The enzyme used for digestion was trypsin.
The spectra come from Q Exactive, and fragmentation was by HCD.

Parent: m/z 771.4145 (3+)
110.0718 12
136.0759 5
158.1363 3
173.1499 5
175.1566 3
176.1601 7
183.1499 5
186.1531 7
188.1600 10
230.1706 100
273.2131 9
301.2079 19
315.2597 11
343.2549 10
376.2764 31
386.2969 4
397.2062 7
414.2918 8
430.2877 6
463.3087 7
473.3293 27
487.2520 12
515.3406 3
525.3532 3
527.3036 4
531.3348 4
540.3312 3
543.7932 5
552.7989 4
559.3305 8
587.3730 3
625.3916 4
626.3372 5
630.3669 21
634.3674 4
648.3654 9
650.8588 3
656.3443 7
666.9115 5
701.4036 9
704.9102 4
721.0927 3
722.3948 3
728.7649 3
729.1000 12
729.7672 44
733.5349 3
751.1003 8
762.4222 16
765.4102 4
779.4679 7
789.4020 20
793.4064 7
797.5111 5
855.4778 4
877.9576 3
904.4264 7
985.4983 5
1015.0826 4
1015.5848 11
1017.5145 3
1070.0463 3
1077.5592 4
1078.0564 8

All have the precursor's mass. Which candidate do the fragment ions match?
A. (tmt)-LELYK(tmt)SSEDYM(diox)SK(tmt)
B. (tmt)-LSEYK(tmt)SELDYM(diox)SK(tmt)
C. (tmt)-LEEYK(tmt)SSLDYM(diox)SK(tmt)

B fits best. How many b and y ions match? 9 for A, 15 for B and 11 for C.

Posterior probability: 0.90
Matched peaks: 136.0759 (Imm-Y) | 230.1706 (intact tag) | 315.2597 (a1) | 343.2549 (b1) | 376.2764 (y1) | 430.2877 (b2) | 463.3087 (y2) | 531.3348 (a3) | 540.3312 (b5++) | 559.3305 (b3) | 626.3372 (y3) | 648.3654 (b7++) | 704.9102 (b8++) | 722.3948 (b4) | 762.4222 (b9++) | 765.4102 (parent-H2O+++) | 789.4020 (y4) | 904.4264 (y5) | 985.4983 (y12++) | 1017.5145 (y6)